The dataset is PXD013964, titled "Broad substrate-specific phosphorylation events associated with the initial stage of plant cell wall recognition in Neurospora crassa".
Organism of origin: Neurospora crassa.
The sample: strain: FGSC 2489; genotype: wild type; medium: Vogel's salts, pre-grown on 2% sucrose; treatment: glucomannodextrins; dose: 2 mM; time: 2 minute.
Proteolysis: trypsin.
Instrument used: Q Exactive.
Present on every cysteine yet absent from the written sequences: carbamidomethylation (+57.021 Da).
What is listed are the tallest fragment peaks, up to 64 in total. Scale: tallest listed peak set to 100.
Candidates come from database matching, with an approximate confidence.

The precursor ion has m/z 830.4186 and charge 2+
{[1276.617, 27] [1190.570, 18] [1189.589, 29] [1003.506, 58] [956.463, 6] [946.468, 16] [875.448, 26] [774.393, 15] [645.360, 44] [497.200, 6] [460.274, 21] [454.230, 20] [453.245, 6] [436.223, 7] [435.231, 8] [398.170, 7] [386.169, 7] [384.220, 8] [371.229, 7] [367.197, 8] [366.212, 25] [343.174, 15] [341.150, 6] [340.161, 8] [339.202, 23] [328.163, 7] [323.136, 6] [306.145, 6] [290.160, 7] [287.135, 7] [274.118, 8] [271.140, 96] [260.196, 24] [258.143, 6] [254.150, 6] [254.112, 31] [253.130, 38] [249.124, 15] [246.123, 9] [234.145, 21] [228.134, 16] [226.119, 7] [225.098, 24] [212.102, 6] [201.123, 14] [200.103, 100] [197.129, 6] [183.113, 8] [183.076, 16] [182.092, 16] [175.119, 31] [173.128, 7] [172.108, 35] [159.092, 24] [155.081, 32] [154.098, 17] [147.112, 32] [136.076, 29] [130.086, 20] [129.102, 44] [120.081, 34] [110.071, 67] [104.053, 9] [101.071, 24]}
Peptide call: QAALSWGATEGQAELK
Match confidence: high, 99%
Could also be: none
Modified residues: none; Precursor error: -2.3 ppm; Intensity explained: 65%; Species: Neurospora crassa; Neutral mass: 1658.823 Da; Order not shown by the fragments: Q1-A2, G11-Q12, A13-E14
Peak labels: {"147.11": "y1", "260.20": "y2", "460.27": "y4", "645.36": "y6", "774.39": "y7", "875.45": "y8", "946.47": "y9", "1003.51": "y10", "1189.59": "y11", "1276.62": "y12", "200.10": "b2", "271.14": "b3", "384.22": "b4", "129.10": "y1-H2O", "130.09": "y1-NH3", "371.23": "y3-H2O", "182.09": "b2-H2O", "183.08": "b2-NH3", "253.13": "b3-H2O", "254.11": "b3-NH3", "366.21": "b4-H2O", "367.20": "b4-NH3", "453.25": "b5-H2O", "454.23": "b5-NH3", "101.07": "a1", "172.11": "a2", "173.13": "int. LS-CO", "183.11": "int. LS-H2O", "201.12": "int. LS", "246.12": "int. SW-CO", "274.12": "int. SW", "386.17": "int. EGQA", "159.09": "Imm-W"}